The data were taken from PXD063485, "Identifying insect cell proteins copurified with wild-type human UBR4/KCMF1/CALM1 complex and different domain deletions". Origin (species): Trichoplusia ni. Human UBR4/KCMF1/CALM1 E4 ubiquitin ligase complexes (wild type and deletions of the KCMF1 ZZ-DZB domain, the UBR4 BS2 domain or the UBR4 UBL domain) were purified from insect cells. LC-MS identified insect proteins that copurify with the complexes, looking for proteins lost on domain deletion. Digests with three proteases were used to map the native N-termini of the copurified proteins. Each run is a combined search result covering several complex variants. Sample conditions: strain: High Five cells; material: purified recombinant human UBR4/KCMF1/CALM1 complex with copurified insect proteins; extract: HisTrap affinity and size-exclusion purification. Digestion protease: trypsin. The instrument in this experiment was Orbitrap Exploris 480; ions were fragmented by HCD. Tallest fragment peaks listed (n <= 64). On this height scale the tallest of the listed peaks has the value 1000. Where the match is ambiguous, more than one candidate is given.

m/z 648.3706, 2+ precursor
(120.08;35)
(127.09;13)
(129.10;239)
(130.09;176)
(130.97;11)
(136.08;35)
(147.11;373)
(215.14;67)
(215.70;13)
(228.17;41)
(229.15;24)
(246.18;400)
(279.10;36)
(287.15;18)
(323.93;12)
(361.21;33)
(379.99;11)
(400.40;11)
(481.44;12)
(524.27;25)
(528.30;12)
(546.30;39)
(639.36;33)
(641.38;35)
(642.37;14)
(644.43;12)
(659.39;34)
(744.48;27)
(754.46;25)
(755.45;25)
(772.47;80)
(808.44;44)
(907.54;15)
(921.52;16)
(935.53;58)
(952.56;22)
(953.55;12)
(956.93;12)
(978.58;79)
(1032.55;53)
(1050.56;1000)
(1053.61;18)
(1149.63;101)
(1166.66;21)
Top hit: ELFRLIYDVK
Est. probability: 0.99
Monoisotopic mass: 1294.7285 Da | Error: -1.4 ppm | Share of listed intensity explained: 90% | Bonds covered: 7 of 9 | Protein: 40S ribosomal protein S4 (LOC113495374, A0A7E5VNH5) | Protein positions: 97-106 | Protein's organism: Trichoplusia ni | Neutral mass: 1294.727 Da | Specificity: one end was not made by the enzyme
Identified fragments: 120.08: immonium F, 129.10: y1-H2O+, 130.09: y1-NH3+, 136.08: immonium Y, 147.11: y1+, 215.14: a2+, 228.17: y2-H2O+, 229.15: y2-NH3+, 246.18: y2+, 279.10: int. YD, 361.21: y3+, 524.27: y4+, 528.30: b4-H2O+, 546.30: b4+, 639.36: precursor-H2O++, 641.38: b5-H2O+, 659.39: b5+, 744.48: a6+, 754.46: b6-H2O+, 755.45: b6-NH3+, 772.47: b6+, 907.54: a7+, 935.53: b7+, 1032.55: b8-H2O+, 1050.56: b8+, 1053.61: y8+, 1149.63: b9+